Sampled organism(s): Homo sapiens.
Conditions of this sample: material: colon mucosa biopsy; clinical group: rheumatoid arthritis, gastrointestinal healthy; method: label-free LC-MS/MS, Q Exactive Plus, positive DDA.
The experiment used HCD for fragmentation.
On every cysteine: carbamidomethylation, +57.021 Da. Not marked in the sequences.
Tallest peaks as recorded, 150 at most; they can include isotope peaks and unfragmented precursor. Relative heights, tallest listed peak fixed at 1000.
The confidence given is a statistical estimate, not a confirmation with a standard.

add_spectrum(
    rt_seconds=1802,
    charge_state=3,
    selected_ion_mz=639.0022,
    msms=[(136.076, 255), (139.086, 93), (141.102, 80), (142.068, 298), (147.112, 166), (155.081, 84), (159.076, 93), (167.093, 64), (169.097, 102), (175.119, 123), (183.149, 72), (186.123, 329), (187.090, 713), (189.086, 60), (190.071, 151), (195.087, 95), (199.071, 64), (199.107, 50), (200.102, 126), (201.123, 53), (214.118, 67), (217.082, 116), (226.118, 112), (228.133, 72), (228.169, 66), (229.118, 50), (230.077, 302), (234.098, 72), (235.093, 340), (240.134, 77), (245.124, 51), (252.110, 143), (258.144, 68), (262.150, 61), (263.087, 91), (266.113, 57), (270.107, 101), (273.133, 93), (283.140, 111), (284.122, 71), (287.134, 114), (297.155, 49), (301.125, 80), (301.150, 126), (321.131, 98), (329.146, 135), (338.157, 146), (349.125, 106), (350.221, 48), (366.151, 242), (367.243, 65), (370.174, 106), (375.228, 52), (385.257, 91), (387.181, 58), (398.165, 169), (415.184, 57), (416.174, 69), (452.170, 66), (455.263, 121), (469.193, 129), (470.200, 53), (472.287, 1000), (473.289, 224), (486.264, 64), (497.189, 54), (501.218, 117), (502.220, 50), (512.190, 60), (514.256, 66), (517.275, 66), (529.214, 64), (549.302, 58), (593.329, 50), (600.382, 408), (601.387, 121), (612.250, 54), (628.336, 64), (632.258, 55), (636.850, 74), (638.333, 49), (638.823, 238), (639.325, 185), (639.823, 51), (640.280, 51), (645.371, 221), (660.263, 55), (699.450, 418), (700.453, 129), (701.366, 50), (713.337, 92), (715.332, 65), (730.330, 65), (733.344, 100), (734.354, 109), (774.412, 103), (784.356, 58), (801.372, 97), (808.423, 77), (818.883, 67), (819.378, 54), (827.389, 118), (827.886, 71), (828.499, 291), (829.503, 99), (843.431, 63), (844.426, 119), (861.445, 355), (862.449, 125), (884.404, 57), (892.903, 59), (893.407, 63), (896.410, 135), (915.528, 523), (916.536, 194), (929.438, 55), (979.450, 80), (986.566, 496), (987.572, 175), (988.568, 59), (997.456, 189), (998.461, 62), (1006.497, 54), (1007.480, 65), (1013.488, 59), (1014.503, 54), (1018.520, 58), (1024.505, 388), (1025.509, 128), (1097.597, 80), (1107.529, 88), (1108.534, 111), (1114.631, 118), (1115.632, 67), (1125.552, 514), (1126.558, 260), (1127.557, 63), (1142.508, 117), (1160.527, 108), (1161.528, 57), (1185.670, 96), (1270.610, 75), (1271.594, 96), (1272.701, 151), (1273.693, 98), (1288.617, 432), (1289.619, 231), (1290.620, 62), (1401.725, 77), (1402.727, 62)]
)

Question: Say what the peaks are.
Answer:
b2-NH3	169.097
b2	186.123
y4-NH3(2+)	228.133
y2-NH3	245.124
y2	262.150
b3-H2O	283.140
b3-NH3	284.122
internal-SAQ	287.134
b3	301.150
internal-DNV	329.146
internal-PLR	367.243
y3	375.228
b4-NH3	398.165
internal-ESAQ	416.174
y4-NH3	455.263
y4	472.287
y4 13C	473.289
a5	486.264
b5	514.256
y10-NH3(2+)	549.302
y11(2+)	593.329
y5	600.382
y5 13C	601.387
y12-NH3(2+)	628.336
y12(2+)	636.850
y6	699.450
y6 13C	700.453
y13(2+)	701.366
b14-H2O(2+)	713.337
b7	730.330
b8-NH3	784.356
b8	801.372
y7	828.499
y7 13C	829.503
y8	915.528
y8 13C	916.536
b9	929.438
y9	986.566
y9 13C	987.572
y9 13C2	988.568
y10-NH3	1097.597
y10	1114.631
y10 13C	1115.632
y11	1185.670
y12	1272.701
y13	1401.725
y13 13C	1402.727

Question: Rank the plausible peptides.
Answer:
1. GKDNVESAQASEVKPLRS (prob. 99%)

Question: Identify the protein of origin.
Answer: Cadherin-17 (CDH17, Q12864), residues 815 to 832.

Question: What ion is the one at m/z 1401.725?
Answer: The peak at m/z 1401.725 is the ion y13, which here means the last 13 residues (ESAQASEVKPLRS), charge 1+.

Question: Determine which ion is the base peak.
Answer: The signal at m/z 472.287 corresponds to y4, namely the last 4 residues (PLRS), charge 1+.